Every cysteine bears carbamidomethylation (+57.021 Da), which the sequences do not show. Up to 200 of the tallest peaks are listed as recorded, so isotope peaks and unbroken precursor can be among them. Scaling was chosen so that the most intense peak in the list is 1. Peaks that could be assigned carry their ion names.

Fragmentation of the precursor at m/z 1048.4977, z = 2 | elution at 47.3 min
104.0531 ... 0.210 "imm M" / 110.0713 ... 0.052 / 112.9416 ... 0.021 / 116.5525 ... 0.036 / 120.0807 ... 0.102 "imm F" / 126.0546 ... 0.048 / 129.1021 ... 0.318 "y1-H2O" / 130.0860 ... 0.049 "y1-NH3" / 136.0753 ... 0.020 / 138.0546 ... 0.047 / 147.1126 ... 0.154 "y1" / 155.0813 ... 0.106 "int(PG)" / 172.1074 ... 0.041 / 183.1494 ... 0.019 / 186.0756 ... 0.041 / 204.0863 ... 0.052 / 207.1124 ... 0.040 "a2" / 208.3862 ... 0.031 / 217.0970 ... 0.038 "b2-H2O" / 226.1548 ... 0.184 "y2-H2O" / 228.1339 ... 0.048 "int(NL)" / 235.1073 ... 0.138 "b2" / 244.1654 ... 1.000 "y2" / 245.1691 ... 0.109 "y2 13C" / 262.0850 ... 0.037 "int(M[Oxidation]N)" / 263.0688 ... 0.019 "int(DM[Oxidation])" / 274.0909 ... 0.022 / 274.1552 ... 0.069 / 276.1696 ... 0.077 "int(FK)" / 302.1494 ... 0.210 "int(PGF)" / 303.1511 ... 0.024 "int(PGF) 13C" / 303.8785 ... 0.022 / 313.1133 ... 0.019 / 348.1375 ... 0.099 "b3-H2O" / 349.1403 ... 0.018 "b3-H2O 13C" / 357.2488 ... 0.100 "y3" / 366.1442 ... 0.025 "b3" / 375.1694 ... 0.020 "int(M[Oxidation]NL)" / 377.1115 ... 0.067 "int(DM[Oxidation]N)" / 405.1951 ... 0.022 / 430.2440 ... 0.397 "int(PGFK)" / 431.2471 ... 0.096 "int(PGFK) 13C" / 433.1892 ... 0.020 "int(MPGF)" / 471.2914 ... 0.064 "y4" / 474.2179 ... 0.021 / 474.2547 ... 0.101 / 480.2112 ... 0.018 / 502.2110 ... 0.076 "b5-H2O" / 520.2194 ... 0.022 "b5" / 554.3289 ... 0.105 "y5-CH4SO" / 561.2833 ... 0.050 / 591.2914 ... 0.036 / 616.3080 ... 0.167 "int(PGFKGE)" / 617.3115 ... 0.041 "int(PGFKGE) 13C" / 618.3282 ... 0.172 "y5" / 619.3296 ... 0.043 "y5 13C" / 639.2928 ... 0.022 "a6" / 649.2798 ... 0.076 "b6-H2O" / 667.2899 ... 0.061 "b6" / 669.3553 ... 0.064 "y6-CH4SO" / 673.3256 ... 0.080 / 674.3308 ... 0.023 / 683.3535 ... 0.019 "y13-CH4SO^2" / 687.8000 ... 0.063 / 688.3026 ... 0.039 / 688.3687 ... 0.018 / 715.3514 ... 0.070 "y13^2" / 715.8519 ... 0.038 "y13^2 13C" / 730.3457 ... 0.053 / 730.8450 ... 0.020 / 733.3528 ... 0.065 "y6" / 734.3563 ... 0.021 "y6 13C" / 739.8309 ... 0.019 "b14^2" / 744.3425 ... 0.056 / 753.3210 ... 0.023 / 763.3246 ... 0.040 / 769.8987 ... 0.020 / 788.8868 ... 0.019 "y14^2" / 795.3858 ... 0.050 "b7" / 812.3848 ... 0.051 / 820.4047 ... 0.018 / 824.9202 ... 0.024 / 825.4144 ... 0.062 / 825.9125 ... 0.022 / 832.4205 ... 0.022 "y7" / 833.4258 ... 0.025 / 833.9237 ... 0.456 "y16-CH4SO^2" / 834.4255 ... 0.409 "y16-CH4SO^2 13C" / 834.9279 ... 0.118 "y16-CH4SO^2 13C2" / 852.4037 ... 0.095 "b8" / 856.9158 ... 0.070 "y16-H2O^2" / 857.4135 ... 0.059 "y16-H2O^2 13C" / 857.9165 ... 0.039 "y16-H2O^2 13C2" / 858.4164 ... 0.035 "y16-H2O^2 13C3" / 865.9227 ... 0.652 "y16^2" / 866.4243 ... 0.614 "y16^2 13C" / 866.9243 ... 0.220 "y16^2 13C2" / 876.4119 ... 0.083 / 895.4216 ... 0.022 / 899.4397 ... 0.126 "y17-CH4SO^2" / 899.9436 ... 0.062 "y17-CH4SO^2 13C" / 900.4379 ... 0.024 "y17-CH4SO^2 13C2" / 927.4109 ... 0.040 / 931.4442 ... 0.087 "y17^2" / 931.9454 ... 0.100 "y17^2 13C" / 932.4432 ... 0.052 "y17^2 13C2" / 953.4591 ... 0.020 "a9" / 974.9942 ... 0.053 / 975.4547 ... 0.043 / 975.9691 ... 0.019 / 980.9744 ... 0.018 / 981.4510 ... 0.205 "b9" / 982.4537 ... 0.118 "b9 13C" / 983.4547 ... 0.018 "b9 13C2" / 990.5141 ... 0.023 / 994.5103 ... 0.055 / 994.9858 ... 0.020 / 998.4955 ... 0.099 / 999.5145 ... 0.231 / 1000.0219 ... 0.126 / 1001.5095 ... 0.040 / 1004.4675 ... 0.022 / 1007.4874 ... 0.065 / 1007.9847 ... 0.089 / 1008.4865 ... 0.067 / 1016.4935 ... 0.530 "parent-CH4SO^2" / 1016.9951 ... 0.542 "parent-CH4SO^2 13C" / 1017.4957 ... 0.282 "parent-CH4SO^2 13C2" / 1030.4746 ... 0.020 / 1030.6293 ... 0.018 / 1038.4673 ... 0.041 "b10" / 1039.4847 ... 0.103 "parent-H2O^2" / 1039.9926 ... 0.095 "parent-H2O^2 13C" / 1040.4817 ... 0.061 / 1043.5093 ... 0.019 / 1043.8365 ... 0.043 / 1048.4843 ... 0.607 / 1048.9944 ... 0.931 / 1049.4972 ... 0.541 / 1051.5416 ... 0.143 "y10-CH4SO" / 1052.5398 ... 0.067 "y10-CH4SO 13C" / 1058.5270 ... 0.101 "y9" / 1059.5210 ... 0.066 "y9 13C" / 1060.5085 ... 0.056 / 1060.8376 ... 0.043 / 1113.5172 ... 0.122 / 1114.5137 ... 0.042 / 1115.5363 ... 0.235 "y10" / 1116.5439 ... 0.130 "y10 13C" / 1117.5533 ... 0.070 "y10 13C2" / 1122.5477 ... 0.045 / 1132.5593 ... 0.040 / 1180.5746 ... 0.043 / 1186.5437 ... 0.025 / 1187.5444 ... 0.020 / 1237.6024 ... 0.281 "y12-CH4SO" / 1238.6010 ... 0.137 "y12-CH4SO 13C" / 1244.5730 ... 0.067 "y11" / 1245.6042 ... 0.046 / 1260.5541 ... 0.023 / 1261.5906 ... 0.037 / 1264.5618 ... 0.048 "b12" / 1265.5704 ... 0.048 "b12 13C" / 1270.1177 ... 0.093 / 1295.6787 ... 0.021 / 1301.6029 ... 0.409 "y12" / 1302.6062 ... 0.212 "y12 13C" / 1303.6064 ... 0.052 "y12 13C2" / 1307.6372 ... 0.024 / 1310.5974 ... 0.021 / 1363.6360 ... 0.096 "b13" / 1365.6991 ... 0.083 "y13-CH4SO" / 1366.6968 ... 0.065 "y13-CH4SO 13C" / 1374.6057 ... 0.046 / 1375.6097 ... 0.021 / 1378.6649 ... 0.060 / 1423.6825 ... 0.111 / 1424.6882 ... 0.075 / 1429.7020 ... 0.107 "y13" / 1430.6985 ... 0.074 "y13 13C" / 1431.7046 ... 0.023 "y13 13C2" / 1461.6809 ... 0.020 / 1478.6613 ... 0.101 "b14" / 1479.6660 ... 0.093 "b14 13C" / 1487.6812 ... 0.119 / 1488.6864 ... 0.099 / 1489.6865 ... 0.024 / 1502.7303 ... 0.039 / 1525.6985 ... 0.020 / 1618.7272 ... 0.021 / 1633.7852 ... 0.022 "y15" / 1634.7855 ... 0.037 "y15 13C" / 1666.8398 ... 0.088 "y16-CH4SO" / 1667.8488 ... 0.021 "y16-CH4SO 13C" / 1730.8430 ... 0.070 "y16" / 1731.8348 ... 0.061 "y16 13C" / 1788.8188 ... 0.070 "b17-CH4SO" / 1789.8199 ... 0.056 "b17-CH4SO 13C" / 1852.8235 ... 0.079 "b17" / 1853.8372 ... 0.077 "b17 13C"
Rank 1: FSMPGFKGEGPEVDM[Oxidation]NLPK, probability 99%
Chemical formula: C93H142N22O29S2
Mass error: +2.6 ppm
Intensity explained: 69%
Backbone bonds with an ion: 16 of 18
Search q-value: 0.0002
Protein match: Neuroblast differentiation-associated protein AHNAK (AHNAK, Q09666)
Residues: 1518-1536
Order taken from the database: F1-S2, P11-E12

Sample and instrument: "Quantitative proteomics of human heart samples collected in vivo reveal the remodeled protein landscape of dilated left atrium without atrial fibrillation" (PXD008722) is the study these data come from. Organism of origin: Homo sapiens. Sample details: material: right atrium biopsy; clinical group: mitral valve regurgitation; fraction: 1. Digested with trypsin. Which instrument and fragmentation? Q Exactive and HCD.